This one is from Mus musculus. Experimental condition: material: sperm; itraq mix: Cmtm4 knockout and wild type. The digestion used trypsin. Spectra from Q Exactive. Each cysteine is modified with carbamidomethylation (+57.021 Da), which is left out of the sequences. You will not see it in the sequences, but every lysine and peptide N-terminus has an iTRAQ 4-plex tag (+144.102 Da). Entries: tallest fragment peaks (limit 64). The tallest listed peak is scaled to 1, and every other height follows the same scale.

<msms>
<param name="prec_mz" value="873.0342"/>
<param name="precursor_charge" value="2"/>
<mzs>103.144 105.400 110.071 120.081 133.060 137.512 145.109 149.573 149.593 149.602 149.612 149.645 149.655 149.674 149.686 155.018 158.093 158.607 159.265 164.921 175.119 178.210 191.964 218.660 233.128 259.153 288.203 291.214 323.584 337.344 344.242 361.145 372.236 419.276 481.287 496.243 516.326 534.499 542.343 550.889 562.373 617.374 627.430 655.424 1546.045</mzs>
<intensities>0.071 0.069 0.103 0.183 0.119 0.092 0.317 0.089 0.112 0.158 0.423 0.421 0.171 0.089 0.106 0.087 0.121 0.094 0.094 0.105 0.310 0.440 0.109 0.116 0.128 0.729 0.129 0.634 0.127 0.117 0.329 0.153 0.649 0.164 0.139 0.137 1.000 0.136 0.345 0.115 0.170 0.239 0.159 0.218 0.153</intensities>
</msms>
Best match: NIIGLLNVFTPQK
Conf.: very high
Formula: C76[13C]6H137N19[15N]2O20
Monoisotopic mass: 1744.0491 Da
Intensity explained: 50%
Backbone bonds with an ion: 8 of 12
Protein: Mitogen-activated protein kinase 8 (Mapk8, Q91Y86)
Protein's organism: Mus musculus
Stretches of unproven order: I3-G4, L6-F9
Fragment ions: 291.214 -> y(1)+; 419.276 -> y(2)+; 516.326 -> y(3)+; 617.374 -> y(4)+; 259.153 -> b(1)+; 372.236 -> b(2)+; 542.343 -> b(4)+; 655.424 -> b(5)+; 344.242 -> a(2)+; 627.430 -> a(5)+; 120.081 -> imm F; 145.109 -> cleaved tag